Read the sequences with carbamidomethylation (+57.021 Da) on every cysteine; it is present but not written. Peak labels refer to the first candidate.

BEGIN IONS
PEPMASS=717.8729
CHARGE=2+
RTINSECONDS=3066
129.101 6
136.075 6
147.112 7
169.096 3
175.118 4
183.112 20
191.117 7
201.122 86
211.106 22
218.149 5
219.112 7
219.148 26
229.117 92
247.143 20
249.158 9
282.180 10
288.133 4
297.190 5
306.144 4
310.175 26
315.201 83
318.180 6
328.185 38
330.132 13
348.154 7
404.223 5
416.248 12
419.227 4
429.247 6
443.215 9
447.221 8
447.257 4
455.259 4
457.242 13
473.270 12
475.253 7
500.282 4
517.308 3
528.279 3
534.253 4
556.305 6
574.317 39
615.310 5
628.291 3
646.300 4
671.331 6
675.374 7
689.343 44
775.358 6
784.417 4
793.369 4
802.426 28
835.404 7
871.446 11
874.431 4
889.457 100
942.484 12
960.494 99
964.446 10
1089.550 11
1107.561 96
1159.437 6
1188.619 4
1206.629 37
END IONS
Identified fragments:
y1-18	129.10
y1	147.11
internal PA	169.10
internal FA-28	191.12
a2	201.12
b2-18	211.11
y2	218.15
internal FA	219.11
internal VF-28	219.15
b2	229.12
internal VF	247.14
internal FAS-18	288.13
y3-18	297.19
internal FAS	306.14
b3-18	310.18
y3	315.20
internal VFA	318.18
b3	328.19
y4	416.25
internal FASI	419.23
a4	447.26
y5-18	455.26
b4-18	457.24
y5	473.27
b4	475.25
b5-18	528.28
y6-18	556.31
y6	574.32
b6-18	615.31
y7-18	671.33
y7	689.34
y8-18	784.42
y8	802.43
y9-18	871.45
y9	889.46
y10-18	942.48
y10	960.49
y11-18	1089.55
y11	1107.56
y12-18	1188.62
y12	1206.63
Best match: EVVFASIDTGTPAK (confidence 0.99)
Precursor mass error: -6.2 ppm | Bonds covered: 12 of 13 | Measured neutral mass: 1433.731 Da

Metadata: Digestion: trypsin. Instrument: Orbitrap Fusion Lumos (fragmentation by HCD).